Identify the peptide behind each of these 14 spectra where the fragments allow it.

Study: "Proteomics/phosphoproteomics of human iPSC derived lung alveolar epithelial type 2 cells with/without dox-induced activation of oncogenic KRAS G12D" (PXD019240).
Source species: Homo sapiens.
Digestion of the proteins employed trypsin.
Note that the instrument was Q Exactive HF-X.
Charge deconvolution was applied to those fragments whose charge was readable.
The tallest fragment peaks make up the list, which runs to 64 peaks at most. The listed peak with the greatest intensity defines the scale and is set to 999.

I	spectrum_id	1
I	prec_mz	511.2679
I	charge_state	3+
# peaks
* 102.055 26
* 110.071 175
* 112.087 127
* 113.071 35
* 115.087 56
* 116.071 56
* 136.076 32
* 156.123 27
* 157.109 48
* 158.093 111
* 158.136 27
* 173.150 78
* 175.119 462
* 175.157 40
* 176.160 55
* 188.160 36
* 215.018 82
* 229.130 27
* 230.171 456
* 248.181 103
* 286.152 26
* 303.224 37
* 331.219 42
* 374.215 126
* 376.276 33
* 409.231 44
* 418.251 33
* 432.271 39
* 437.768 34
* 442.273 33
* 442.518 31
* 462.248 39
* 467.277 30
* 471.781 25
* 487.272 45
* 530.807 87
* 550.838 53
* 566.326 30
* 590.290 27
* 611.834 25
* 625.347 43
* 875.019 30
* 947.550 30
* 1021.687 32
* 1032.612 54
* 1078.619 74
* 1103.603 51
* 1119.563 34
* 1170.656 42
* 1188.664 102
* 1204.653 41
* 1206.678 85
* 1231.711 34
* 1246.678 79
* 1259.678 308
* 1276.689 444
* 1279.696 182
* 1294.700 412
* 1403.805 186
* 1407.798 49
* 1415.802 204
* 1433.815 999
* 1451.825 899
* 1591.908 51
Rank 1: (tmt)-TSS(ph)K(tmt)SEAGAR
Confidence: 0.95
Other contenders: none close
Error: +0.6 ppm
Source protein: 7SK snRNA methylphosphate capping enzyme (MEPCE, Q7L2J0)
Organism: Homo sapiens
Measured neutral mass: 1530.782 Da
Peak labels: immonium E = 102.055, immonium R-NH3 = 112.087, y1-H2O = 157.109, y1-NH3 = 158.093, y1 = 175.119, y2-NH3 = 229.130, cleaved tag = 230.171, y3-NH3 = 286.152, a1 = 303.224, b1 = 331.219, y4 = 374.215, b2 = 418.251, b3-H3PO4 = 487.272, b6-H3PO4(2+) = 530.807, b7-H3PO4(2+) = 566.326, y6 = 590.290, y7 = 947.550, y9-H3PO4 = 1103.603, b8-H3PO4 = 1188.664

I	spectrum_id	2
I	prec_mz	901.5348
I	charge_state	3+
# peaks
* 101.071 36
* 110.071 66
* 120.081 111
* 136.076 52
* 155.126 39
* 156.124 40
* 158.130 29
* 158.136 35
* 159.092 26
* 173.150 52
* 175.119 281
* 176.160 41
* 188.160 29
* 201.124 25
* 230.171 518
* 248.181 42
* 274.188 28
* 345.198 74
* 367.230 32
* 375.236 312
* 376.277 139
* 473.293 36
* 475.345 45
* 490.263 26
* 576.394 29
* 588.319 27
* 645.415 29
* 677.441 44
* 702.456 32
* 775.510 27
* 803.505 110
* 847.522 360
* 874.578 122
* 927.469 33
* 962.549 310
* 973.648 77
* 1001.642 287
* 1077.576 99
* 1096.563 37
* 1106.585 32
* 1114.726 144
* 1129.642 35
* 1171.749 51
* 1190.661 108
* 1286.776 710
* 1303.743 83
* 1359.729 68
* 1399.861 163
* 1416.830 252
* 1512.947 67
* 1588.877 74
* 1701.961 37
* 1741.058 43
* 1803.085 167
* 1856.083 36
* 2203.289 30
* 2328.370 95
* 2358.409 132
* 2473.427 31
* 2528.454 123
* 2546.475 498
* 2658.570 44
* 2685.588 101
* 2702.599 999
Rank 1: (tmt)-DK(tmt)TVVLGDLLIDDK(tmt)DTVR
Confidence: 0.99
Other contenders: none close
Error: -0.3 ppm
Source protein: 5'(3')-deoxyribonucleotidase, cytosolic type (NT5C, Q8TCD5)
Organism: Homo sapiens
Measured neutral mass: 2701.583 Da
Peak labels: y1 = 175.119, internal TV = 201.124, cleaved tag = 230.171, y2 = 274.188, b1 = 345.198, y3 = 375.236, internal DK(tmt) = 473.293, y4 = 490.263, internal DDK(tmt) = 588.319, b2 = 702.456, a3 = 775.510, b3 = 803.505, y5 = 847.522, y6 = 962.549, a5 = 973.648, b5 = 1001.642, y7 = 1077.576, b6 = 1114.726, b7 = 1171.749, y8 = 1190.661, b8 = 1286.776, y9 = 1303.743, b9 = 1399.861, y10 = 1416.830, b10 = 1512.947, y12 = 1588.877, y13 = 1701.961, b12 = 1741.058, b13 = 1856.083, b15 = 2328.370, y17 = 2358.409, prec = 2702.599

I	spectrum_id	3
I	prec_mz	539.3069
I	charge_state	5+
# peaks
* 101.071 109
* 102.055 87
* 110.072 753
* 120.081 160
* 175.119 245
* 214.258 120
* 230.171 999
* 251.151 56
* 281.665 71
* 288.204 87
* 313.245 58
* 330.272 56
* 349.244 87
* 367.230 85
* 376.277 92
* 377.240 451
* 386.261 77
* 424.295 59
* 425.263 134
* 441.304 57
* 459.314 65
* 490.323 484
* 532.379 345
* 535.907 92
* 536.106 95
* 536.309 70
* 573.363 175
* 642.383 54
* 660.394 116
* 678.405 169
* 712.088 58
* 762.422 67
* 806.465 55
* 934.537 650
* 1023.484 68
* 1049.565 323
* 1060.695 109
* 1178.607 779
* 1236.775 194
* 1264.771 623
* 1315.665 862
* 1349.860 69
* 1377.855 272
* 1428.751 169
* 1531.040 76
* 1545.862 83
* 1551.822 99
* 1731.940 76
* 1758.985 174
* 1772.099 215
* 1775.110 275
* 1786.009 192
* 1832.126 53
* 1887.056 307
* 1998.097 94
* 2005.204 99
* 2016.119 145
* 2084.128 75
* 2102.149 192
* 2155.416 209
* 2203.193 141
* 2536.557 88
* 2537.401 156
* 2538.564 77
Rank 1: (tmt)-FLTSQTK(tmt)LHEDLC(cam)EK(tmt)R
Confidence: 0.99
Other contenders: none close
Error: -0.2 ppm
Source protein: Leucine-rich repeat-containing protein 47 (LRRC47, Q8N1G4)
Organism: Homo sapiens
Measured neutral mass: 2691.498 Da
Peak labels: immonium Q = 101.071, immonium E = 102.055, immonium H = 110.072, immonium F = 120.081, y1 = 175.119, cleaved tag = 230.171, internal LH = 251.151, a1 = 349.244, b1 = 377.240, internal TK(tmt)-H2O = 441.304, internal TK(tmt) = 459.314, b2 = 490.323, y2 = 532.379, prec-NH3(5+) = 535.907, prec-NH3(5+)+i = 536.106, prec-NH3(5+)+2i = 536.309, b3-H2O = 573.363, b4-H2O = 660.394, b4 = 678.405, b5 = 806.465, y5 = 934.537, y6 = 1049.565, y7 = 1178.607, a7 = 1236.775, b7 = 1264.771, y8 = 1315.665, a8 = 1349.860, b8 = 1377.855, y9 = 1428.751, b11 = 1758.985, y10 = 1786.009, y11 = 1887.056, y12-NH3 = 1998.097, y13-H2O = 2084.128, y13 = 2102.149, y14 = 2203.193

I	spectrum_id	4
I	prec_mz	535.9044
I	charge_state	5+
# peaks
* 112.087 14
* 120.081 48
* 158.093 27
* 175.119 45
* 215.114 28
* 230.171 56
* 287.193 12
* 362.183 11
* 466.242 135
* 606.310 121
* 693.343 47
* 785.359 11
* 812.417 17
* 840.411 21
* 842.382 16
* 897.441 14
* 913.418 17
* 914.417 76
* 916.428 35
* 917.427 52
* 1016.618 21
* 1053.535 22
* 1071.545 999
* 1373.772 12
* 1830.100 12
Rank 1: (tmt)-NK(tmt)SVELEDVK(tmt)FHQC(cam)VR
Confidence: 0.90
Other contenders: none close
Error: +0.8 ppm
Source protein: AP-1 complex subunit mu-2 (AP1M2, Q9Y6Q5)
Organism: Homo sapiens
Measured neutral mass: 2674.486 Da
Peak labels: immonium R-NH3 = 112.087, immonium F = 120.081, y1-NH3 = 158.093, y1 = 175.119, cleaved tag = 230.171, b5 = 1016.618, b8 = 1373.772, b10 = 1830.100

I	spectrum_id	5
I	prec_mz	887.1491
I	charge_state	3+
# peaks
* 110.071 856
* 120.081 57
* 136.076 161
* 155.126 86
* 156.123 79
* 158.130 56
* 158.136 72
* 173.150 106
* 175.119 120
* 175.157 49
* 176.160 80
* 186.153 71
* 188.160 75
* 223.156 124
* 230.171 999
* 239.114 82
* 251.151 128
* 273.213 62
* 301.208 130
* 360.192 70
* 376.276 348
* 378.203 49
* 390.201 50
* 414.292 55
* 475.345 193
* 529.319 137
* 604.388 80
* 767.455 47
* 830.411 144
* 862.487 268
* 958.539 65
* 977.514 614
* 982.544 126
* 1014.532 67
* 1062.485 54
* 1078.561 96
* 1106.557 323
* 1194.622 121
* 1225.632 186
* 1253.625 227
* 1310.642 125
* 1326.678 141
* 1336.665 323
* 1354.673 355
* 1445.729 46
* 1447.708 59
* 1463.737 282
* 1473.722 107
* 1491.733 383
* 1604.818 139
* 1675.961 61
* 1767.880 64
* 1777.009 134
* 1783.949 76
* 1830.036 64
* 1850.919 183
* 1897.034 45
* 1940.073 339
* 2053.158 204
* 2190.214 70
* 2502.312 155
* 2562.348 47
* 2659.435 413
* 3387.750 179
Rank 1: (tmt)-ALDEGDIALLK(tmt)TYGQSTYSR
Confidence: 0.90
Other contenders: none close
Error: -0.6 ppm
Source protein: 26S proteasome regulatory subunit 7 (PSMC2, P35998)
Organism: Homo sapiens
Measured neutral mass: 2658.425 Da
Peak labels: immonium Y = 136.076, y1 = 175.119, cleaved tag = 230.171, a1 = 273.213, b1 = 301.208, b2 = 414.292, b3 = 529.319, b6 = 830.411, b8 = 1014.532, y9 = 1062.485, y14 = 1830.036, prec = 2659.435

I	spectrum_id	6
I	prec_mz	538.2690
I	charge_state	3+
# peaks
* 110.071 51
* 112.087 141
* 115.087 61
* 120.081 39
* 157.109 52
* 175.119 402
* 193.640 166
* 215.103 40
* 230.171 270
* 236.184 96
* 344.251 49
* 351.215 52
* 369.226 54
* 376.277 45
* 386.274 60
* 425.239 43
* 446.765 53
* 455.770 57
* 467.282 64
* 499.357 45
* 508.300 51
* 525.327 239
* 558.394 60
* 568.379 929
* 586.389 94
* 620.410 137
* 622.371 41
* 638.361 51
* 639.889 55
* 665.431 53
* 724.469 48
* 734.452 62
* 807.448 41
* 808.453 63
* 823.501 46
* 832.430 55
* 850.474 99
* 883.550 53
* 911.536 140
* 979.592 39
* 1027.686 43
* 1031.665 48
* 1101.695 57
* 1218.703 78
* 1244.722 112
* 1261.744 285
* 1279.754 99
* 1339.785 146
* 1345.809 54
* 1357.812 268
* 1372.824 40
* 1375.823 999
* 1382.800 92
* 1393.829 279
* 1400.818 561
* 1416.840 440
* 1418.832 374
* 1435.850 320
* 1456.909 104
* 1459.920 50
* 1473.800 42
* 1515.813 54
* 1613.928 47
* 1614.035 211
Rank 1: (tmt)-RLS(ph)PSAS(ph)PPRR
Confidence: 0.75
Other contenders: (tmt)-RLSPS(ph)AS(ph)PPRR (0.15)
These differ only in where the modification sits.
Source protein: Serine/arginine repetitive matrix protein 1 (SRRM1, Q8IYB3)
Organism: Homo sapiens
Measured neutral mass: 1611.785 Da
Peak labels for the leading candidate: immonium R-NH3 = 112.087, y1-H2O = 157.109, y1 = 175.119, b1(2+) = 193.640, cleaved tag = 230.171, internal PPR = 351.215, b1 = 386.274, y8-H3PO4(2+) = 425.239, b2 = 499.357, y4-NH3 = 508.300, y4 = 525.327, b3-H3PO4 = 568.379, a3 = 638.361, b4-H3PO4 = 665.431, b6-H3PO4 = 823.501, b5-H2O = 832.430

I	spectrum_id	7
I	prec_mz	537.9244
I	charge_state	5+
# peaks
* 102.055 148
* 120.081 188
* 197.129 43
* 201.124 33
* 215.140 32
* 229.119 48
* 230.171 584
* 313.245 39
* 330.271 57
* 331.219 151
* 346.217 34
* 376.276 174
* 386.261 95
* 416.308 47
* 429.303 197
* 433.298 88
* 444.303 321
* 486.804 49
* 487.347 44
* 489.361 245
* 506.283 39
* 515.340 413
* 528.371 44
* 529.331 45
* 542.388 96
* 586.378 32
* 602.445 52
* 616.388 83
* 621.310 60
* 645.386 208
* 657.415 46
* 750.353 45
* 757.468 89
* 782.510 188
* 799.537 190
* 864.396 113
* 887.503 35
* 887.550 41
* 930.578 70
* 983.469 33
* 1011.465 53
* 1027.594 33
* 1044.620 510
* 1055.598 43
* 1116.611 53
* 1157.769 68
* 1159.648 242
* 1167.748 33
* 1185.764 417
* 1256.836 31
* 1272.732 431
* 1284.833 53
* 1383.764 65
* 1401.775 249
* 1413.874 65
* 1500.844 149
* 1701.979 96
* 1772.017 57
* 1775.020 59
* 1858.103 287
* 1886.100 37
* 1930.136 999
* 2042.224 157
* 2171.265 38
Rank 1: (tmt)-TLAEIAK(tmt)VELDNMPLRGK(tmt)
Confidence: 0.99
Other contenders: none close
Error: -0.4 ppm
Source protein: Non-POU domain-containing octamer-binding protein (NONO, Q15233)
Organism: Homo sapiens
Measured neutral mass: 2684.586 Da
Peak labels: immonium E = 102.055, internal VE-CO = 201.124, internal VE = 229.119, cleaved tag = 230.171, b1 = 331.219, y1 = 376.276, a2 = 416.308, internal AK(tmt) = 429.303, y2 = 433.298, b2 = 444.303, a3 = 487.347, b3 = 515.340, internal AK(tmt)V = 528.371, internal IAK(tmt) = 542.388, internal K(tmt)VE = 586.378, internal AK(tmt)VE = 657.415, b5 = 757.468, y5-NH3 = 782.510, y5 = 799.537, y6 = 930.578, y7-NH3 = 1027.594, y7 = 1044.620, a7 = 1157.769, y8 = 1159.648, b7-H2O = 1167.748, b7 = 1185.764, a8 = 1256.836, y9 = 1272.732, b8 = 1284.833, y10-H2O = 1383.764, y10 = 1401.775, b9 = 1413.874, y11 = 1500.844, y12 = 1858.103, y14 = 2042.224, y15 = 2171.265

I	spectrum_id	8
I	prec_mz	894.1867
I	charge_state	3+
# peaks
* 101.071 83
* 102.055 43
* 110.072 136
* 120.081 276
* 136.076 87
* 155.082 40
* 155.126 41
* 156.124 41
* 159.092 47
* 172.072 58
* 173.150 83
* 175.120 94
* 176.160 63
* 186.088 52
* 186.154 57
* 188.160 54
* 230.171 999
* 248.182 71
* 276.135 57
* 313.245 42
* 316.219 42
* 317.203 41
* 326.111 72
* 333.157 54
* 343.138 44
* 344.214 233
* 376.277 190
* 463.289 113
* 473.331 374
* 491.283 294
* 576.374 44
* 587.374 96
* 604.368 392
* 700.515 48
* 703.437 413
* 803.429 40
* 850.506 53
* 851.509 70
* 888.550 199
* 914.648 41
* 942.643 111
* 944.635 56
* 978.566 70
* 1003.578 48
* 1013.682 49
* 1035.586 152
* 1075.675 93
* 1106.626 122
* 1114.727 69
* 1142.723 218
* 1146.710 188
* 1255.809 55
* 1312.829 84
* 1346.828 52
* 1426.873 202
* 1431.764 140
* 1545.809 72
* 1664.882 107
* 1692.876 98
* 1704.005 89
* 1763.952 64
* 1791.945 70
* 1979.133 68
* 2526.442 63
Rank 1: (tmt)-NFLVFQGAVESIAMK(tmt)NPK(tmt)
Confidence: 0.99
Other contenders: none close
Error: -0.3 ppm
Source protein: Structural maintenance of chromosomes protein 1A (SMC1A, Q14683)
Organism: Homo sapiens
Measured neutral mass: 2679.538 Da
Peak labels: immonium Q = 101.071, immonium E = 102.055, immonium F = 120.081, internal QG = 186.088, cleaved tag = 230.171, internal FQ = 276.135, a1 = 316.219, internal FQG = 333.157, b1 = 344.214, y1 = 376.277, a2 = 463.289, y2 = 473.331, b2 = 491.283, a3 = 576.374, y3 = 587.374, b3 = 604.368, b4 = 703.437, b5 = 850.506, y4 = 944.635, b6 = 978.566, b7 = 1035.586, y5 = 1075.675, b8 = 1106.626, y6 = 1146.710, y8 = 1346.828

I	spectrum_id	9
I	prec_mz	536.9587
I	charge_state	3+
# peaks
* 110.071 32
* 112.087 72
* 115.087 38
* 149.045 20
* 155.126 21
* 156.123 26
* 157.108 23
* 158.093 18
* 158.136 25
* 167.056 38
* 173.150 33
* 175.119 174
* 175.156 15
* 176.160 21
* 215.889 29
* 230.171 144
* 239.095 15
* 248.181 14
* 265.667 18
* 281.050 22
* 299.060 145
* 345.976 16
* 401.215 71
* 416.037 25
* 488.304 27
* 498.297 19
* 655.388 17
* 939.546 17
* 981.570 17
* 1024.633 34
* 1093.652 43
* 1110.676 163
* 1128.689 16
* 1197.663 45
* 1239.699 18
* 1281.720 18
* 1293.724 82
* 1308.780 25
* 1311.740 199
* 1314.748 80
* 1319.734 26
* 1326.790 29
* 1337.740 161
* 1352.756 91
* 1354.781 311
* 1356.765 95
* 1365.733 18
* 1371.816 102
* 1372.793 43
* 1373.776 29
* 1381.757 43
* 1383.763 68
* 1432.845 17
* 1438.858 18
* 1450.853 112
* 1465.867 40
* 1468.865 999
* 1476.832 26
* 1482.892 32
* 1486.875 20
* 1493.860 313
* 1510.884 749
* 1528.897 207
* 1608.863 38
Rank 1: (tmt)-GSRPGK(tmt)S(ph)PER
Confidence: 0.90
Other contenders: none close
Error: -0.5 ppm
Source protein: Nuclear receptor corepressor 1 (NCOR1, O75376)
Organism: Homo sapiens
Measured neutral mass: 1607.854 Da
Peak labels: immonium R-NH3 = 112.087, y1-H2O = 157.108, y1-NH3 = 158.093, y1 = 175.119, cleaved tag = 230.171, b3(2+) = 265.667, y3 = 401.215, y7-H3PO4 = 981.570, b6-NH3 = 1024.633, b7-H3PO4 = 1110.676, prec = 1608.863

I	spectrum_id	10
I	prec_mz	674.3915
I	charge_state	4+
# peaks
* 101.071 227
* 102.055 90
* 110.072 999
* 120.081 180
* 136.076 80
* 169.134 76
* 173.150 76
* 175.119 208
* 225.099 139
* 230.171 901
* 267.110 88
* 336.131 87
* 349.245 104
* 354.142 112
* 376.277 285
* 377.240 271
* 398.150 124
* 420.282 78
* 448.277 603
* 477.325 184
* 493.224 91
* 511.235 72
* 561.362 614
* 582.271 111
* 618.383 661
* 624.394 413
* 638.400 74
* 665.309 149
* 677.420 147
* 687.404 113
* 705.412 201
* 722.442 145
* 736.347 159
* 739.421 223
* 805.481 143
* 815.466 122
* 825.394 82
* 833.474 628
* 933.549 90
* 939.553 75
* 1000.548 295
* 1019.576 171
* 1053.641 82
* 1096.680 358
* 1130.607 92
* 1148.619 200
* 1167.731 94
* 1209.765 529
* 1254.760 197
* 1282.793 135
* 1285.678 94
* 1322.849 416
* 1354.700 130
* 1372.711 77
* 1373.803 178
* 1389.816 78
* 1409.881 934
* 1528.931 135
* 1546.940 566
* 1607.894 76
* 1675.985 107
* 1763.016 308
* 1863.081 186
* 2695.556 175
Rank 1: (tmt)-FAIGSQVSEHSIIK(tmt)DFTK(tmt)
Confidence: 0.99
Other contenders: none close
Error: +0.3 ppm
Source protein: DNA replication licensing factor MCM5 (MCM5, P33992)
Organism: Homo sapiens
Measured neutral mass: 2693.537 Da
Peak labels: immonium Q = 101.071, immonium E = 102.055, immonium H = 110.072, immonium F = 120.081, internal HS = 225.099, cleaved tag = 230.171, internal EH = 267.110, internal SEH-H2O = 336.131, a1 = 349.245, internal SEH = 354.142, y1 = 376.277, b1 = 377.240, a2 = 420.282, b2 = 448.277, y2 = 477.325, b3 = 561.362, b4 = 618.383, y3 = 624.394, a5 = 677.420, b5-H2O = 687.404, b5 = 705.412, y4 = 739.421, a6 = 805.481, b6-H2O = 815.466, b6 = 833.474, b8 = 1019.576, y5 = 1096.680, b9-H2O = 1130.607, b9 = 1148.619, y6 = 1209.765, b10 = 1285.678, y7 = 1322.849, b11-H2O = 1354.700, b11 = 1372.711, y8 = 1409.881, y9-H2O = 1528.931, y9 = 1546.940, y10 = 1675.985, y11 = 1763.016

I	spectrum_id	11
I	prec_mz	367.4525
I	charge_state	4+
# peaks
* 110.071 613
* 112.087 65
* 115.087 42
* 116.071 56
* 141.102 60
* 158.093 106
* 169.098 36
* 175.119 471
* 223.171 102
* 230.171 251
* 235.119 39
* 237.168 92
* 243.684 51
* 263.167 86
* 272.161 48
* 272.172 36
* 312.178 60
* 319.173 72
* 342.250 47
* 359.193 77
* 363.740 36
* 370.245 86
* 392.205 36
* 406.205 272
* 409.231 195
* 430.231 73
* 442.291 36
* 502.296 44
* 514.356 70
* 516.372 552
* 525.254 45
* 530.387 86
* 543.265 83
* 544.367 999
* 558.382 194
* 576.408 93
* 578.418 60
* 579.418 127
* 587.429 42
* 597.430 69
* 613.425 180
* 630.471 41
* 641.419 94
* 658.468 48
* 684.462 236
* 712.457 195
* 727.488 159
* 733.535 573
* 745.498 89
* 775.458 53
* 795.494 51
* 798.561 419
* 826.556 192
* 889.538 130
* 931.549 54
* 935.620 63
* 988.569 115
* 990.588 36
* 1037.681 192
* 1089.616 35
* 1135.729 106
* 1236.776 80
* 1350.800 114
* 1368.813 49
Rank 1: (tmt)-K(tmt)AS(ph)VHSSGR
Confidence: 0.99
Other contenders: none close
Error: +0.0 ppm
Source protein: FACT complex subunit SPT16 (SUPT16H, Q9Y5B9)
Organism: Homo sapiens
Measured neutral mass: 1465.781 Da
Peak labels: immonium H = 110.071, immonium R-NH3 = 112.087, y1-NH3 = 158.093, y1 = 175.119, cleaved tag = 230.171, y3 = 319.173, y4 = 406.205, y5-H2O = 525.254, y5 = 543.265, b1 = 587.429, a2 = 630.471, b2 = 658.468, b3-H3PO4 = 727.488, b4-H3PO4 = 826.556

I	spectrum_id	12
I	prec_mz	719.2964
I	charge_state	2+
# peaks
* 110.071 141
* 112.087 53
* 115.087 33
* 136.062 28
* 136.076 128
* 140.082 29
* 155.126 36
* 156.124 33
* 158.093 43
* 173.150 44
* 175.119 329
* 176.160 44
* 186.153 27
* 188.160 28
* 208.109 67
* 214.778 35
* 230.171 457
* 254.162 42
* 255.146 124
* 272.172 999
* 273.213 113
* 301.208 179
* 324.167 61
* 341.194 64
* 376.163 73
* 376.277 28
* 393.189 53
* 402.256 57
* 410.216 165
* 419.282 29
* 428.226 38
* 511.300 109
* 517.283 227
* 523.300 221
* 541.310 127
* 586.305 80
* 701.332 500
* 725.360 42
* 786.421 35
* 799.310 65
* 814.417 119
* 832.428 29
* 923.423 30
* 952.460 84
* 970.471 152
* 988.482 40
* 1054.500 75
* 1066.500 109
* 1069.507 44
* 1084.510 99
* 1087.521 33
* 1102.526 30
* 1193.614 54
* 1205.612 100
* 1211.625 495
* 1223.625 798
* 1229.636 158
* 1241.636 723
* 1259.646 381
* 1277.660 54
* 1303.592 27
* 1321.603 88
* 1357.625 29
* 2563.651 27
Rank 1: (tmt)-ATDS(ph)DLSS(ph)PR
Confidence: 0.98
Other contenders: none close
Error: -0.4 ppm
Source protein: BUD13 homolog (BUD13, Q9BRD0)
Organism: Homo sapiens
Measured neutral mass: 1436.578 Da
Peak labels: immonium R-NH3 = 112.087, y1-NH3 = 158.093, y1 = 175.119, cleaved tag = 230.171, y2-H2O = 254.162, y2-NH3 = 255.146, y2 = 272.172, a1 = 273.213, b1 = 301.208, y3-H3PO4 = 341.194, b2 = 402.256, y4-H3PO4 = 428.226, b3 = 517.283, y5-H3PO4 = 541.310, b4-H3PO4 = 586.305, b5-H3PO4 = 701.332, b5 = 799.310, b6-H3PO4 = 814.417

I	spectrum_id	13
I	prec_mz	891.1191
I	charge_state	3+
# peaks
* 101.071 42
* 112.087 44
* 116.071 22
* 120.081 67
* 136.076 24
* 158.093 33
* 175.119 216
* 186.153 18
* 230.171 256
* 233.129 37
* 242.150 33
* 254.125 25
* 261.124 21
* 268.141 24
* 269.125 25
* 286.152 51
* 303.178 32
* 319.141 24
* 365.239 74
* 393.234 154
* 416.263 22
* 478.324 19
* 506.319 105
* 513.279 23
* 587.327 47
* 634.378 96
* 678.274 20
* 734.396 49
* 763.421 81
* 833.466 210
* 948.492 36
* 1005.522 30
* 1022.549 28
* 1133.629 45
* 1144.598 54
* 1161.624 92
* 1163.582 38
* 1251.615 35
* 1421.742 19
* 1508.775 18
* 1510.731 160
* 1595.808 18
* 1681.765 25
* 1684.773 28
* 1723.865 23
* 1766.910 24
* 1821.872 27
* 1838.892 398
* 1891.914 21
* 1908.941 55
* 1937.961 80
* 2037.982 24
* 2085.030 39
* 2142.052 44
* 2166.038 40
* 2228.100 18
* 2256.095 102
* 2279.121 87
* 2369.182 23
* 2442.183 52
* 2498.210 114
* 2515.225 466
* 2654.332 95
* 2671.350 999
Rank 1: (tmt)-YLQEQNRPYSSQDVFGNLQR
Confidence: 0.99
Other contenders: none close
Error: +0.1 ppm
Source protein: Homologous-pairing protein 2 homolog (PSMC3IP, Q9P2W1)
Organism: Homo sapiens
Measured neutral mass: 2670.335 Da
Peak labels: immonium Q = 101.071, immonium R-NH3 = 112.087, immonium F = 120.081, immonium Y = 136.076, y1-NH3 = 158.093, y1 = 175.119, cleaved tag = 230.171, internal PY-CO = 233.129, internal LQ = 242.150, internal PY = 261.124, y2-NH3 = 286.152, y2 = 303.178, internal FGN = 319.141, a1 = 365.239, b1 = 393.234, y3 = 416.263, a2 = 478.324, b2 = 506.319, y4-NH3 = 513.279, y5 = 587.327, b3 = 634.378, internal PYSSQD = 678.274, y6 = 734.396, b4 = 763.421, y7 = 833.466, y8 = 948.492, b6 = 1005.522, a7 = 1133.629, b7-NH3 = 1144.598, b7 = 1161.624, y10 = 1163.582, b9 = 1421.742, b10 = 1508.775, y13 = 1510.731, b11 = 1595.808, b12 = 1723.865, b13-NH3 = 1821.872, b13 = 1838.892, y16-NH3 = 1891.914, y16 = 1908.941, b14 = 1937.961, y17 = 2037.982, b15 = 2085.030, b16 = 2142.052, y18 = 2166.038, a17 = 2228.100, b17 = 2256.095, y19 = 2279.121, b18 = 2369.182, prec = 2671.350

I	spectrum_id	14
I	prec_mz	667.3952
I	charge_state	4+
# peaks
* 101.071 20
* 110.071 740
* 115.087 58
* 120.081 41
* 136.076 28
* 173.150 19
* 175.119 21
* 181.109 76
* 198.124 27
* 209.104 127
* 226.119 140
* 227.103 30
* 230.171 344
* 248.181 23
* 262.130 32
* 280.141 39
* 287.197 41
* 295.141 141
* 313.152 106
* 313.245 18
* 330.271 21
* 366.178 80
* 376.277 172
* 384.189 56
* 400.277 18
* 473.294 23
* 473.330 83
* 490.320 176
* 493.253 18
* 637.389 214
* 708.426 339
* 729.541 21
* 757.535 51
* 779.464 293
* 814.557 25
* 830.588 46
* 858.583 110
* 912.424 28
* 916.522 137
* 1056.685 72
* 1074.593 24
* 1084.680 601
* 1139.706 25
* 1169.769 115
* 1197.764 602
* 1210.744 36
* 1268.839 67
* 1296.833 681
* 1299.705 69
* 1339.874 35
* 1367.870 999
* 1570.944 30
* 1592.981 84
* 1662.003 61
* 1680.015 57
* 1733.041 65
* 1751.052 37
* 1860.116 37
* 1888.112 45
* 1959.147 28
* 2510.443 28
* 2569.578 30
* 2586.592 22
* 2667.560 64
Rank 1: (tmt)-GIK(tmt)TPEIVAPQSAHAAFNK(tmt)
Confidence: 0.99
Other contenders: none close
Error: -0.3 ppm
Source protein: Sphingosine-1-phosphate lyase 1 (SGPL1, O95470)
Organism: Homo sapiens
Measured neutral mass: 2665.552 Da
Peak labels: immonium Q = 101.071, immonium H = 110.071, immonium F = 120.081, internal AH-CO = 181.109, internal PQ-CO = 198.124, internal AH = 209.104, internal PQ = 226.119, internal PE = 227.103, cleaved tag = 230.171, internal AHA = 280.141, internal PQS-H2O = 295.141, internal PQS = 313.152, y1 = 376.277, internal APQS = 384.189, b2 = 400.277, y2-NH3 = 473.294, y2 = 490.320, y3 = 637.389, y4 = 708.426, a3 = 729.541, b3 = 757.535, y5 = 779.464, a4 = 830.588, b4 = 858.583, y6 = 916.522, a6 = 1056.685, y8 = 1074.593, b6 = 1084.680, a7 = 1169.769, b7 = 1197.764, a8 = 1268.839, b8 = 1296.833, y10 = 1299.705, a9 = 1339.874, b9 = 1367.870, b11 = 1592.981, b12-H2O = 1662.003, b12 = 1680.015, b13-H2O = 1733.041, b13 = 1751.052, a14 = 1860.116, b14 = 1888.112, b15 = 1959.147